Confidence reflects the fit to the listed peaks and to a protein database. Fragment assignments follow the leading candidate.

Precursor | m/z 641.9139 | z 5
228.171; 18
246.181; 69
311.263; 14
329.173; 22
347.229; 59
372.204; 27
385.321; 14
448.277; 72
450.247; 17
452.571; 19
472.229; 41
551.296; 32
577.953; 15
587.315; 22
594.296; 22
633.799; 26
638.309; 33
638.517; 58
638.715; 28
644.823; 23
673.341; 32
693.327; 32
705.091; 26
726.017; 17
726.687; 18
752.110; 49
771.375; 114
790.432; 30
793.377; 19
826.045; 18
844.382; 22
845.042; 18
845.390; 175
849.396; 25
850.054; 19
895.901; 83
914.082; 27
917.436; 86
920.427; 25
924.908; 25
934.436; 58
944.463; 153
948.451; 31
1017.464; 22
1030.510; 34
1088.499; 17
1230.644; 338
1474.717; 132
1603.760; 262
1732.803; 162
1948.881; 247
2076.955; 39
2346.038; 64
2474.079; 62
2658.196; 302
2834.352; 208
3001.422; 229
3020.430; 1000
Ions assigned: {"246.181": "y2 +VK", "347.229": "y3 +T", "448.277": "y4 +T", "790.432": "y7 +DQV", "587.315": "y10++ +FHV", "673.341": "y11++ +D[Carbamidomethyl]", "1474.717": "y12 +E", "1603.760": "y13 +E", "1732.803": "y14 +E", "917.436": "y15++ +T", "1948.881": "y16 +D", "726.017": "y18+++ +VK", "2834.352": "y23", "3020.430": "y24 +W", "372.204": "b3 +GKW", "1030.510": "b8", "577.953": "b14+++", "844.382": "b20+++", "228.171": "y2-H2O", "638.309": "precursor-H2O^5", "472.229": "int(WER)"}
Assignment: GKWERPFEVKDTEEED[Carbamidomethyl]FHVDQVTTVK 25% or GKWERPFEVKDTEEEDFH[Carbamidomethyl]VDQVTTVK 25% or GKWERPFEVKDTEEE[Carbamidomethyl]DFHVDQVTTVK 10% or GKWERPFEVKDTEE[Carbamidomethyl]EDFHVDQVTTVK 5% or something unlisted 35%
Localization is not certain.
Observed mass: 3204.533 Da

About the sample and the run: The biological material was derived from Homo sapiens. Conditions of this sample: material: cerebrospinal fluid. Digested with trypsin. What were the spectra measured on? Q Exactive. Fragment peaks have been charge-reduced to 1+ wherever their charge could be determined.